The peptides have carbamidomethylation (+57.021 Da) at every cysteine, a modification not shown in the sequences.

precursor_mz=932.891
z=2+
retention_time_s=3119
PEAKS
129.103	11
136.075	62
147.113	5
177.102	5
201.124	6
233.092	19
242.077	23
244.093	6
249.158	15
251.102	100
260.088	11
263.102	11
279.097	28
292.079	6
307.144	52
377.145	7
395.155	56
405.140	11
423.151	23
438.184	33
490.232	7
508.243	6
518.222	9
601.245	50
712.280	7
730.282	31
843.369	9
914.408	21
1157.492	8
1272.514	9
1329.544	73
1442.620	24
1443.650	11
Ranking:
1) GSDYIGDQDAIEYMCK: confident
PTMs: only the fixed ones; Explained intensity: 89%; Bonds covered: 12 of 15; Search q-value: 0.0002; Source protein: Succinate dehydrogenase flavoprotein subunit (sdhA, P0AC43)
Ion assignments: y1 147.11; y2 307.14; y3 438.18; y4 601.25; y5 730.28; y6 843.37; y7 914.41; y9 1157.49; y10 1272.51; y11 1329.54; y12 1442.62; b3 260.09; b4 423.15; y1-18 129.10; y5-18 712.28; b3-18 242.08; b4-18 405.14; b5-18 518.22; a4 395.16; internal DQ 244.09; internal DY-28 251.10; internal DY 279.10; internal MC 292.08; Imm-Y 136.08

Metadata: Species of origin: Escherichia coli. Enzyme used for proteolysis: trypsin. The instrument was Q Exactive.